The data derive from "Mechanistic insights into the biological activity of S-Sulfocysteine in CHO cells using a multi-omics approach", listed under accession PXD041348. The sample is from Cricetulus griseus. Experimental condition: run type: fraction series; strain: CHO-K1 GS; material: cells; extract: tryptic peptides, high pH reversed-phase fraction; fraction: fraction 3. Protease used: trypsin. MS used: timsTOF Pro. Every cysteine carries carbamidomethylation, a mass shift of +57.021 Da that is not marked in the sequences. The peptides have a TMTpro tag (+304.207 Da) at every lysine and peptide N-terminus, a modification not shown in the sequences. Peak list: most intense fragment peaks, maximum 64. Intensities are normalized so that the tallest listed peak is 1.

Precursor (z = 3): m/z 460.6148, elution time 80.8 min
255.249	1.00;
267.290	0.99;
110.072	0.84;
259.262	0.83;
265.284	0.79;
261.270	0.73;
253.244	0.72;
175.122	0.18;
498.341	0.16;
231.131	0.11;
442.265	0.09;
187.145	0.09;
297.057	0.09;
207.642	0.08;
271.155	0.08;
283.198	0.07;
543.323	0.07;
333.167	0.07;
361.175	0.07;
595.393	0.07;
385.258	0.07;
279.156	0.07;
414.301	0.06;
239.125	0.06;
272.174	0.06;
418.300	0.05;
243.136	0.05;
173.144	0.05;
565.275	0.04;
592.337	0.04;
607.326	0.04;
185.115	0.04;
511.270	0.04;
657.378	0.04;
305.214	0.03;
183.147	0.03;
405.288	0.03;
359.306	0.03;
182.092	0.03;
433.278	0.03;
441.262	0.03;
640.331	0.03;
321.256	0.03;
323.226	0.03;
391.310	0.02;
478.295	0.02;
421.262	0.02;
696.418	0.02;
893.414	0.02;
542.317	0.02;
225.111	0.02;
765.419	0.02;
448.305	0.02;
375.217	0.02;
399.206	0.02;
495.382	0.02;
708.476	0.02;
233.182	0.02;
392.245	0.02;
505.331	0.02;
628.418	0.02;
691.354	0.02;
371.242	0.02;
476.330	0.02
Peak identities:
y1 +R: 175.122
y2 +P: 272.174
y3 +I: 385.258
y4 +L: 498.341
y5 +P: 595.393
b2 +HT: 543.323
a3: 628.418
imm H: 110.072
cleaved tag: 305.214
Matches: {"HTLEPLIPR": "80%"}
Observed mass: 1378.823 Da